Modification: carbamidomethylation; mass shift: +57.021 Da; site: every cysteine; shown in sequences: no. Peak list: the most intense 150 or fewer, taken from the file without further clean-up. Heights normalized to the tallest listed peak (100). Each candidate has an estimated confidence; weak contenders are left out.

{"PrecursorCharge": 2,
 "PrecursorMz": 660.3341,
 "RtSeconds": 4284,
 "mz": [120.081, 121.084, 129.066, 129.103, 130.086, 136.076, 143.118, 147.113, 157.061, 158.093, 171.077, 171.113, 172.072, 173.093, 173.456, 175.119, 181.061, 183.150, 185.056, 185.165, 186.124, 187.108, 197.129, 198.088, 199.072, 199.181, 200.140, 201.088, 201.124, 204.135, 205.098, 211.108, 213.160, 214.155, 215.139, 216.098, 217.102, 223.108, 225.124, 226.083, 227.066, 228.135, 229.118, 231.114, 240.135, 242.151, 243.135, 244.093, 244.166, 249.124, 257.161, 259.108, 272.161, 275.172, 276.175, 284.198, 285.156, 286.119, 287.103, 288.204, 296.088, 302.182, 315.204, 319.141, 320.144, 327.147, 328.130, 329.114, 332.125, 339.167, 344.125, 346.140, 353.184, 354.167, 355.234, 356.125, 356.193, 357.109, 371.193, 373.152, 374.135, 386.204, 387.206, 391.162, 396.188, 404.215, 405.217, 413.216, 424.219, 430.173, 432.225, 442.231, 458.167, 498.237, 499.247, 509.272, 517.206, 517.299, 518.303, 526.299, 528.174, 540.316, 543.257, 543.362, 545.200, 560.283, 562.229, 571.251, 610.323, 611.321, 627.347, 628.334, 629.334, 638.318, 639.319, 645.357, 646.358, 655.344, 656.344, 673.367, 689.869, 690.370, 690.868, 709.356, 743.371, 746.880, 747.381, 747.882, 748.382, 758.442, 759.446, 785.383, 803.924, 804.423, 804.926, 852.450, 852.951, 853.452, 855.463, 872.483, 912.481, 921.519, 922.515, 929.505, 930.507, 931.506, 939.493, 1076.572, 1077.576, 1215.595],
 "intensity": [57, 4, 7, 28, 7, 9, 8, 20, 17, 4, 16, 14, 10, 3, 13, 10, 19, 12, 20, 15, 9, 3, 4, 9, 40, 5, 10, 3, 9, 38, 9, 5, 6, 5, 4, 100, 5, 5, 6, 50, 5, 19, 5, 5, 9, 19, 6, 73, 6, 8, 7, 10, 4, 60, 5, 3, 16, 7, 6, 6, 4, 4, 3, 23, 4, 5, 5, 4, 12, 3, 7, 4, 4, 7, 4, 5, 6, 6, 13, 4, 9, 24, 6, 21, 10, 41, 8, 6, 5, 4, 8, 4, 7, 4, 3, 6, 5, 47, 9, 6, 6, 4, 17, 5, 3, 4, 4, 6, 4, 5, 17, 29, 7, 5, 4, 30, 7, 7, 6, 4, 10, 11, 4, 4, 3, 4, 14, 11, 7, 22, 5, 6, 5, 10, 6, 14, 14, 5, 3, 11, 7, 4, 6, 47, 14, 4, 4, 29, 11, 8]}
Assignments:
y1 +K: 147.113
y2 +G: 204.135
y3 +A: 275.172
y4 +E: 404.215
y5 +L: 517.299
y6 +Q: 645.357
y7 +I: 758.442
y8 +N: 872.483
y9 +G: 929.505
y10 +F: 1076.572
b2 +NE: 244.093
b3 +F: 391.162
b5 +GN: 562.229
y1-H2O: 129.103
y1-NH3: 130.086
y2-H2O: 186.124
y2-NH3: 187.108
y3-H2O: 257.161
y4-H2O: 386.204
y6-H2O: 627.347
y6-NH3: 628.334
y8-NH3: 855.463
y9-NH3: 912.481
b2-H2O: 226.083
b2-NH3: 227.066
b3-H2O: 373.152
b3-NH3: 374.135
b4-H2O: 430.173
b5-NH3: 545.200
a2: 216.098
int AG: 129.066
int GN: 172.072
int EA-CO: 173.093
int NI-CO: 200.140
int EA: 201.088
int FG: 205.098
int IQ-CO: 214.155
int LE-CO: 215.139
int LE-H2O: 225.124
int NI: 228.135
int IQ: 242.151
int LE: 243.135
int GNI: 285.156
int FGN: 319.141
int QLE-H2O: 353.184
int IQL: 355.234
int NIQ: 356.193
int QLE: 371.193
int GNIQ: 413.216
int FGNI: 432.225
int QLEA: 442.231
imm F: 120.081
imm F iso1: 121.084
a2 iso1: 217.102
y3 iso1: 276.175
int FGN iso1: 320.144
y4-H2O iso1: 387.206
y4 iso1: 405.217
y5 iso1: 518.303
y6-NH3 iso1: 629.334
y6 iso1: 646.358
y7 iso1: 759.446
y9 iso1: 930.507
y9 iso2: 931.506
y10 iso1: 1077.576
Top hit: NEFGNIQLEAGK (confidence 99%)
Mods: none | Formula: C57H90N16O20 | Theoretical neutral mass: 1318.6517 Da | Explained intensity: 63% | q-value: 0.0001 | Source protein: Ribonuclease H1 N-terminal domain-containing protein (HMPREF0397_0074, D5RA39) | Position in protein: 118-129 | Species: Fusobacterium nucleatum | Measured neutral mass: 1318.654 Da | Residues whose order the peaks leave open: N1-E2

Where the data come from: Species sampled: Fusobacterium nucleatum subsp. nucleatum ATCC 23726. Sample conditions: strain: ATCC 23726; material: cells; genome: NZ_CP028109.1. Proteins were digested with trypsin. Which instrument and fragmentation? Orbitrap Fusion and HCD.